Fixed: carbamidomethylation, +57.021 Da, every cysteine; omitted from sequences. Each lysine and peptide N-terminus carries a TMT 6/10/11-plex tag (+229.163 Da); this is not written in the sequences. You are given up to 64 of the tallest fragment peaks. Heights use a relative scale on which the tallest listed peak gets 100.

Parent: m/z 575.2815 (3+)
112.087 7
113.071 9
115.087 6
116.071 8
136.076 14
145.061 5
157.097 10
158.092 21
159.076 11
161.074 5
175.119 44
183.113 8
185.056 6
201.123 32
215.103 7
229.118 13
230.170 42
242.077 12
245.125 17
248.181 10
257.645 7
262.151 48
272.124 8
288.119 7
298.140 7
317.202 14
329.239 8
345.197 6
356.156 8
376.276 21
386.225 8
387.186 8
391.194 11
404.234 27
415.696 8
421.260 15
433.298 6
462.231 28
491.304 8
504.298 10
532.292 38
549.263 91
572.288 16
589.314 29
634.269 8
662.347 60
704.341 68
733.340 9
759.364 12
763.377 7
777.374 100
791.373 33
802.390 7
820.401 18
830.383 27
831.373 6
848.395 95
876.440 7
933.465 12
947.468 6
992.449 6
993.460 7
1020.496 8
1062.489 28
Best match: SSQGDSGVDLSAESR - 0.99
Molecular formula: C65[13C]4H115N20[15N]O30
Precursor error: +0.2 ppm
Order not fixed by the main ion series: none
Labelled peaks: 112.087 [imm R-NH3], 145.061 [internal-SG], 157.097 [internal-GV], 158.092 [y1-NH3], 159.076 [internal-SA], 175.119 [y1], 183.113 [internal-LS-H2O], 201.123 [internal-LS], 215.103 [internal-VD], 229.118 [internal-DL], 230.170 [intact tag], 245.125 [y2-NH3], 262.151 [y2], 272.124 [internal-GVD], 288.119 [internal-SAE], 317.202 [b1], 386.225 [b2-H2O], 387.186 [internal-DLSA], 391.194 [y3], 404.234 [b2], 462.231 [y4], 504.298 [a3], 532.292 [b3], 549.263 [y5], 572.288 [b4-NH3], 589.314 [b4], 662.347 [y6], 704.341 [b5], 759.364 [y7-H2O], 763.377 [a6], 777.374 [y7], 791.373 [b6], 820.401 [a7], 830.383 [b7-H2O], 831.373 [b7-NH3], 848.395 [b7], 876.440 [y8], 933.465 [y9], 947.468 [b8], 1020.496 [y10], 1062.489 [b9]

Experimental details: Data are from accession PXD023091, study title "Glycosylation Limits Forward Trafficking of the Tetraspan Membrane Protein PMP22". Origin (species): Homo sapiens. Recorded for this sample: strain: HEK293; material: cell lysate; treatment: anti-myc co-immunoprecipitation (PMP22 bait); extract: anti-myc immunoprecipitate; method: TMT 6-plex, MudPIT LC-MS/MS. Protease used: trypsin. The experiment used HCD for fragmentation.